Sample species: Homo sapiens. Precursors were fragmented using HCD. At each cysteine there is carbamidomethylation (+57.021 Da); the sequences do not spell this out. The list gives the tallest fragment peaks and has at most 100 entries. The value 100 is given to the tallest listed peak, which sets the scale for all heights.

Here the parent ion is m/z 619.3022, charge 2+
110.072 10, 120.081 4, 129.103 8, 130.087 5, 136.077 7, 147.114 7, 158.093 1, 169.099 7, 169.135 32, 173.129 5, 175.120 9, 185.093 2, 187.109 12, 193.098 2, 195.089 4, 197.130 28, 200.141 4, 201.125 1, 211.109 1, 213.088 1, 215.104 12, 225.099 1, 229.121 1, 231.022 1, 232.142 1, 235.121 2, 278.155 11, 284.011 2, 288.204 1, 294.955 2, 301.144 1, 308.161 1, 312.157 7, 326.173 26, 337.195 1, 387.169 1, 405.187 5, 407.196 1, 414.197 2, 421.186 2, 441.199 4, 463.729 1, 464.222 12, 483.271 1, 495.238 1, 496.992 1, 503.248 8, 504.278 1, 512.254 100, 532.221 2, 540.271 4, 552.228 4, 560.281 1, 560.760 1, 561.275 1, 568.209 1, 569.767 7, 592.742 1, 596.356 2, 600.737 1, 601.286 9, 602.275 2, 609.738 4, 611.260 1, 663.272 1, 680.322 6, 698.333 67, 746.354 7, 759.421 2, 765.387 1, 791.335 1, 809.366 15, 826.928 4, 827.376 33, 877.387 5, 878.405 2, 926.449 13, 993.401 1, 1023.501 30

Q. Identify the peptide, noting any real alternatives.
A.
* VDPVEPHGEMK (confidence 99%)

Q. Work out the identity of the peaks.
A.
m/z 110.072: imm H
m/z 129.103: y1-H2O
m/z 130.087: y1-NH3
m/z 147.114: y1
m/z 169.135: int(PV-CO)
m/z 185.093: int(DP-CO)
m/z 187.109: a2
m/z 195.089: int(HG)
m/z 197.130: int(PV)
m/z 201.125: int(VE-CO)
m/z 211.109: int(VE-H2O)
m/z 213.088: int(DP)
m/z 215.104: b2
m/z 229.121: int(VE)
m/z 235.121: int(PH)
m/z 278.155: y2
m/z 301.144: y5²⁺
m/z 308.161: int(PVE-H2O)
m/z 312.157: b3
m/z 326.173: int(PVE)
m/z 405.187: y7-H2O²⁺
m/z 407.196: y3
m/z 414.197: y7²⁺
m/z 421.186: int(EPHG)
m/z 441.199: int(DPVE)
m/z 463.729: y8²⁺
m/z 464.222: y4
m/z 503.248: y9-H2O²⁺
m/z 512.254: y9²⁺
m/z 540.271: b5
m/z 552.228: int(PHGEM)
m/z 560.760: y10-H2O²⁺
m/z 569.767: y10²⁺
m/z 601.286: y5
m/z 680.322: y6-H2O
m/z 698.333: y6
m/z 809.366: y7-H2O
m/z 827.376: y7
m/z 926.449: y8
m/z 1023.501: y9

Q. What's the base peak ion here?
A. The signal at m/z 512.254 is annotated y9²⁺: the last 9 residues (PVEPHGEMK), charge 2+.